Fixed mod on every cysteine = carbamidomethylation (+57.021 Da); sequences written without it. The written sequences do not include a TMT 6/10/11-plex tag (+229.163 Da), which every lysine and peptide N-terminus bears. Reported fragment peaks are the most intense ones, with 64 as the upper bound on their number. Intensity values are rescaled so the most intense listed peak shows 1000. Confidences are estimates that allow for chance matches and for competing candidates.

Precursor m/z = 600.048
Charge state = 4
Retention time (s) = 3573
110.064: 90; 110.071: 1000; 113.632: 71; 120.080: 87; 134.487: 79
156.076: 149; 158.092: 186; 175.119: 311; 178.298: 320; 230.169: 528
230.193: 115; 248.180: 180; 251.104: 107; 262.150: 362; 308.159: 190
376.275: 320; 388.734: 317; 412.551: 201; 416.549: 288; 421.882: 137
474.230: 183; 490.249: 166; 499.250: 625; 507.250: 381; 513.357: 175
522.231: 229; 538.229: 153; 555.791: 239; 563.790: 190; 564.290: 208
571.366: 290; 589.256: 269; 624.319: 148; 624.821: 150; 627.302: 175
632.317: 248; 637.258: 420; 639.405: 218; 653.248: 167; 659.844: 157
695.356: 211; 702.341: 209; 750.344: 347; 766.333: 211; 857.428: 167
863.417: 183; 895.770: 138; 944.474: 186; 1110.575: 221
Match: MEHIQELHAAEILDM(ox)ESR
Confidence: 0.99
Other contenders: none
Mods: oxidation on M15
Share of listed intensity explained: 51%
Cleavages seen: 12 of 17
Source protein: A-kinase anchor protein 9 (Akap9, Q70FJ1)
Precursor neutral mass: 2396.163 Da
Order not fixed by the main ion series: M1-E2, I4-E6, E11-I12, M15-E16
Ion assignments: 110.071 [H immonium]; 158.092 [y1-NH3]; 175.119 [y1]; 230.169 [tag ion]; 262.150 [y2]; 416.549 [b8+++]; 474.230 [y4-CH4SO]; 490.249 [b2]; 499.250 [b6++]; 538.229 [y4]; 555.791 [b7++]; 589.256 [y5-CH4SO]; 624.319 [b8++]; 624.821 [b8++ 13C]; 627.302 [b3]; 653.248 [y5]; 659.844 [b9++]; 695.356 [b10++]; 702.341 [y6-CH4SO]; 766.333 [y6]; 1110.575 [b7]

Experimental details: The study's record names Homo sapiens and Mus musculus. Recorded for this sample: method: TMT isobaric labelling, high pH reversed-phase fractionation, nanoLC-MS/MS DDA; fraction: fraction 10. Proteins were subjected to digestion with trypsin. Fragmentation used: HCD.